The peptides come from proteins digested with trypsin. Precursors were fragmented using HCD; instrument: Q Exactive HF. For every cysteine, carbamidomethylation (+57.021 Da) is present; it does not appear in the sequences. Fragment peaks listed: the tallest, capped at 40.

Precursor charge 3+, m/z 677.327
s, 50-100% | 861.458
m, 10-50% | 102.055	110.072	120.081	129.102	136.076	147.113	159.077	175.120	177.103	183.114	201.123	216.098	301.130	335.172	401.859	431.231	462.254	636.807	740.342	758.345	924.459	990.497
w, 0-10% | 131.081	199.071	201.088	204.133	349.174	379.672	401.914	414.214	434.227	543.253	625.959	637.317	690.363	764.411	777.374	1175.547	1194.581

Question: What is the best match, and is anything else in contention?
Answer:
1) YHLESQPPGPFEVDTEGK - 90%

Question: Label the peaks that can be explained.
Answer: 102.055 = imm. E | 110.072 = imm. H | 120.081 = imm. F | 129.102 = y1-18 | 136.076 = imm. Y | 147.113 = y1 | 204.133 = y2 | 301.130 = b2 | 379.672 = b6^2 | 414.214 = b3 | 434.227 = y4 | 543.253 = b4 | 636.807 = y12^2 | 740.342 = b6-18 | 758.345 = b6 | 777.374 = y7 | 1175.547 = y11

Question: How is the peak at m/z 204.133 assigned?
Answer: mz=204.133; ion=y2; description=the last 2 residues (GK), charge 1+